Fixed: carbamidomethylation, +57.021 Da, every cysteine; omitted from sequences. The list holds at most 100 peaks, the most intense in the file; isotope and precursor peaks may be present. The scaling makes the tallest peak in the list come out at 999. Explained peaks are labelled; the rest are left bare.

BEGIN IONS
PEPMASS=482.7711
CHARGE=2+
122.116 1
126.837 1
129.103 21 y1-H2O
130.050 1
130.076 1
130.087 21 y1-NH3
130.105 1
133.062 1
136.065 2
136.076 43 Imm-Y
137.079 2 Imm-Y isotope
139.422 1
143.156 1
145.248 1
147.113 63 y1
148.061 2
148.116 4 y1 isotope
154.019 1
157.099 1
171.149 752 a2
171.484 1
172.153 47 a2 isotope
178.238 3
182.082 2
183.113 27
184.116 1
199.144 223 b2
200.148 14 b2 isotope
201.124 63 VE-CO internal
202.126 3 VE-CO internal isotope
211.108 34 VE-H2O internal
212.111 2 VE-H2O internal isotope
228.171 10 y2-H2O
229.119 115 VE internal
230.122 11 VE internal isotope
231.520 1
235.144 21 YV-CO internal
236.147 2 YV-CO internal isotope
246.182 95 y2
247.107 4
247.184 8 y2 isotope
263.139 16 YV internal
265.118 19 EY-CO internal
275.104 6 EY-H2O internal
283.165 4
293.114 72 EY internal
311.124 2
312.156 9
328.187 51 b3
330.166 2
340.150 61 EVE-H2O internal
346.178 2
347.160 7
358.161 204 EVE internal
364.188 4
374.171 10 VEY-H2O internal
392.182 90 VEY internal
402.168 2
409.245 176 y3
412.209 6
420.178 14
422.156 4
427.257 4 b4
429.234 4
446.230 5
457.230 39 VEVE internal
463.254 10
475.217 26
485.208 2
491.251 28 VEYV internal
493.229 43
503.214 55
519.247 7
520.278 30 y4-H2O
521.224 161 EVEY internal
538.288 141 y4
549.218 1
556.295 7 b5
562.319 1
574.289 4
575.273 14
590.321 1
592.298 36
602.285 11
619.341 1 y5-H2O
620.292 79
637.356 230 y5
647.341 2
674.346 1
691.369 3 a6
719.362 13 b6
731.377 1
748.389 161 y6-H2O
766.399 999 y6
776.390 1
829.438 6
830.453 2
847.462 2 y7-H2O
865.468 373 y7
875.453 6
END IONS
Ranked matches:
1. VVEVEYVK (confidence 0.99)
Molecular formula: C45H73N9O14
Monoisotopic mass: 963.5277 Da
Share of listed intensity explained: 91%
Stretches of unproven order: none

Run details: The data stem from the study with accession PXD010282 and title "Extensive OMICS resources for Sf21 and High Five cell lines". Species in the dataset: Spodoptera frugiperda and Trichoplusia ni. Sample details: strain: High Five; material: cells; extract: tryptic peptides, high pH reversed-phase prefractionated; method: MaxQuant Andromeda peak list, HCD FTMS. Proteolysis was carried out with trypsin. Processing: isotope clusters collapsed and converted to charge 1; other peaks left as measured.